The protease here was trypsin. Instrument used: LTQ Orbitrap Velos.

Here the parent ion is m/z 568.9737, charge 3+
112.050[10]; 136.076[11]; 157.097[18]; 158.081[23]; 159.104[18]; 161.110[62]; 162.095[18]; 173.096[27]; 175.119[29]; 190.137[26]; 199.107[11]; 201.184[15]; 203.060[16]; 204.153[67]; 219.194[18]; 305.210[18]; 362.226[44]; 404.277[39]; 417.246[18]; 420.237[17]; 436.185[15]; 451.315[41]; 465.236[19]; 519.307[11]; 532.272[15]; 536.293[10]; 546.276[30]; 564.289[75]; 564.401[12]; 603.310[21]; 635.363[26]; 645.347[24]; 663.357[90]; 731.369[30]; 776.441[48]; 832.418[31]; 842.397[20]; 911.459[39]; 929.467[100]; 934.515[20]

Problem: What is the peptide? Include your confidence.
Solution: [iTRAQ8plex]-N[Deamidated]GSVLPTQADIER
Confidence: very strong, 99%

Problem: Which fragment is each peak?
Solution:
mz,ion
175.119,y1
417.246,y3
532.272,y4
603.310,y5
731.369,y6
832.418,y7
929.467,y8
465.236,y8++
420.237,b1
564.289,b3
663.357,b4
776.441,b5
911.459,y8-H2O
546.276,b3-H2O
645.347,b4-H2O
536.293,a3
635.363,a4
199.107,internal-PT
305.210,intact tag